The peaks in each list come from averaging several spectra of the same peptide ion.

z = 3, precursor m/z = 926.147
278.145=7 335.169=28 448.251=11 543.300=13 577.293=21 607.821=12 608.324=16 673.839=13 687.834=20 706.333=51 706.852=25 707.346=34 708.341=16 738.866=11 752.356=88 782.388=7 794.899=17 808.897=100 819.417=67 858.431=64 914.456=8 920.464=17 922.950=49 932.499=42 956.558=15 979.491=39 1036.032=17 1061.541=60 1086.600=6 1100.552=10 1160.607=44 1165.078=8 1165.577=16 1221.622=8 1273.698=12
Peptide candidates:
1) AVLHIHSVVEEC[+57.0215]EIVELIEEIGMK - 99%
Calculated monoisotopic mass: 2775.4187 Da | Intensity explained: 91% | Backbone bonds with an ion: 14 of 23 | Order taken from the database: A1-V9, M23-K24
Labelled peaks: y2 at 278.145, y3 at 335.169, y4 at 448.251, y5 at 577.293, y6 at 706.333, y7 at 819.417, y8 at 932.499, y9 at 1061.541, y10 at 1160.607, y11 at 1273.698, b9 at 956.558, b10++ at 543.300, b11++ at 607.821, b12++ at 687.834, b13++ at 752.356, b14++ at 808.897, b15++ at 858.431, b16++ at 922.950, b17++ at 979.491, b18++ at 1036.032, b19++ at 1100.552, b20++ at 1165.078, b21++ at 1221.622, prec-NH3+++ at 920.464, b11++ isotope at 608.324, y6 isotope at 707.346, y6 2nd isotope at 708.341, b20++ isotope at 1165.577

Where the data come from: The material is from Zea mays. These are CID spectra.